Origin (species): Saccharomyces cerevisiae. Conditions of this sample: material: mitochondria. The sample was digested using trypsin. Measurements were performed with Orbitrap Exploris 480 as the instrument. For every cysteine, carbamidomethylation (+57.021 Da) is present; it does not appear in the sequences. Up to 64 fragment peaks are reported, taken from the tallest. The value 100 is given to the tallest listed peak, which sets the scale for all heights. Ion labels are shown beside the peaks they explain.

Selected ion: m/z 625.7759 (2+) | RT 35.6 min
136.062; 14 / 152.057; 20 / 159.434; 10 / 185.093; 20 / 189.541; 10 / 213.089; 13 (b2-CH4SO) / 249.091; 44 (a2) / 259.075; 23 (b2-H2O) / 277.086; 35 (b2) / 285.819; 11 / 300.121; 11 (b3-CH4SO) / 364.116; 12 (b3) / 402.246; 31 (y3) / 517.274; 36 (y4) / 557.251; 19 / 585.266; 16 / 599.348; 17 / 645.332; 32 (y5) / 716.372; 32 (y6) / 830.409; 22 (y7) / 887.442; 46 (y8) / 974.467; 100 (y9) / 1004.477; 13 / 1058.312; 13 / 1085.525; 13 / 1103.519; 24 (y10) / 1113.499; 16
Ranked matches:
1. M[+15.9949]ESGNAQDNRL (confidence 99%)
Monoisotopic mass: 1249.5357 Da; Precursor mass error: +1.2 ppm; Matched intensity: 71%; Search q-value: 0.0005; Protein match: Peroxisomal membrane protein PEX14 (PEX14, P53112); Residues: 240-250; Organism: Saccharomyces cerevisiae; Observed mass: 1249.537 Da; Cleavage: one end was not made by the enzyme; Residues the ladder does not order: N9-L11